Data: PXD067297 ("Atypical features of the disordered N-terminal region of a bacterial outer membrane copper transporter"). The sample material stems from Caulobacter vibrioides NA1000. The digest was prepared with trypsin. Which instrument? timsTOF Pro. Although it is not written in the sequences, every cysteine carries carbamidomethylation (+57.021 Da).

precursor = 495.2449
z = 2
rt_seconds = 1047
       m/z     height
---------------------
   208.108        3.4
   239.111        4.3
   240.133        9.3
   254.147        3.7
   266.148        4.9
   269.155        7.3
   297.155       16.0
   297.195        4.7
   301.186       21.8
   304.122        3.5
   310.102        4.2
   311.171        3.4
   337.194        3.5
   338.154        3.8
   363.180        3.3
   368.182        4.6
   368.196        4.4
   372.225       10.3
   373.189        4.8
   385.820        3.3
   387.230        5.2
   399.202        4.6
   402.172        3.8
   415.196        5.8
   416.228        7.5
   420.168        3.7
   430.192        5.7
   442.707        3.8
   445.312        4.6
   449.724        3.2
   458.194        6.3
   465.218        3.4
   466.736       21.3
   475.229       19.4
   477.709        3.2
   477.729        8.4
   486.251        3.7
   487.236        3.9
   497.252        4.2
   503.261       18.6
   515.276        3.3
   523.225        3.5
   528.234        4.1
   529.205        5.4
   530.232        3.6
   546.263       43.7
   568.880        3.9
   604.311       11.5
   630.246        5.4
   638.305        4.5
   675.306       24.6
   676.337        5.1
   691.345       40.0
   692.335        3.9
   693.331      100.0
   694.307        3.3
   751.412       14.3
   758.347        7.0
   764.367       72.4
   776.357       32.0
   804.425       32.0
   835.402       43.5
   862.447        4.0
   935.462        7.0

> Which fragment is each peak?
693.331: y(6) | 764.367: y(7) | 546.263: y(5) | 835.402: y(8) | 466.736: y(9)++ | 475.229: y(4) | 297.155: b(4) | 240.133: internal-PAA | 458.194: y(4)-NH3 | 497.252: b(6)-H2O | 208.108: b(3)-H2O

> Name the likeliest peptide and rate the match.
GPAAFANADR, 0.99
Further peaks fit a co-eluting peptide: GQLSTMAPGK, 2+, precursor 495.26. Ions: 301.186: y(3) | 372.225: y(4) | 503.261: y(5) | 604.311: y(6) | 691.345: y(7) | 804.425: y(8)